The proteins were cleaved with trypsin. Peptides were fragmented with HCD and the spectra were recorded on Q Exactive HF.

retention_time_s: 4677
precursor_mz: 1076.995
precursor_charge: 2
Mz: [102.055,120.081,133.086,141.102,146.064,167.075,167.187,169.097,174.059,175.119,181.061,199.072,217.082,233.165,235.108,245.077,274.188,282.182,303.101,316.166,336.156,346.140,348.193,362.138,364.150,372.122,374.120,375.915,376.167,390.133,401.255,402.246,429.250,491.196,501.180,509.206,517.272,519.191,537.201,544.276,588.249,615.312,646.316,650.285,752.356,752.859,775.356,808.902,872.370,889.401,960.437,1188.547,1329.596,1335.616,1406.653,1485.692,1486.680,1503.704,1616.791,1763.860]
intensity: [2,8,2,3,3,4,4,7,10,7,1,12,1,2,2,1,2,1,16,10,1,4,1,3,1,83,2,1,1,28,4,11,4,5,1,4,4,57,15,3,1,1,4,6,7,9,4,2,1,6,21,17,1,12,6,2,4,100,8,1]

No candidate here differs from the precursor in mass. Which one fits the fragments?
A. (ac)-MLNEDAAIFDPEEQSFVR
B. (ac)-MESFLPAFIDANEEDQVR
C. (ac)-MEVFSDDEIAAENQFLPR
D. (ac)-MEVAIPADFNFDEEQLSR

(ac)-MESFLPAFIDANEEDQVR, option B. Matched fragment ions of the b and y series: 3 for A, 21 for B, 3 for C and 3 for D.

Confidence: very high
Annotated peaks:
102.055  imm. E
120.081  imm. F
141.102  PA-CO internal
146.064  a1
169.097  PA internal
174.059  b1
175.119  y1
199.072  ES-H2O internal
217.082  ES internal
235.108  SF internal
245.077  ED internal
274.188  y2
282.182  LPA internal
303.101  b2
316.166  PAF internal
346.140  ESF-H2O internal
348.193  SFL internal
362.138  a3
364.150  ESF internal
372.122  b3-H2O
374.120  EED internal
390.133  b3
402.246  y3
429.250  FLPA internal
509.206  a4
517.272  y4
519.191  b4-H2O
537.201  b4
544.276  PAFID internal
615.312  PAFIDA internal
646.316  y5
650.285  b5
752.356  y13(2+)
752.859  y13(2+) isotope
775.356  y6
808.902  y14(2+)
872.370  y7-NH3
889.401  y7
960.437  y8
1188.547  y10
1335.616  y11
1406.653  y12
1485.692  y13-H2O
1486.680  y13-NH3
1503.704  y13
1616.791  y14
1763.860  y15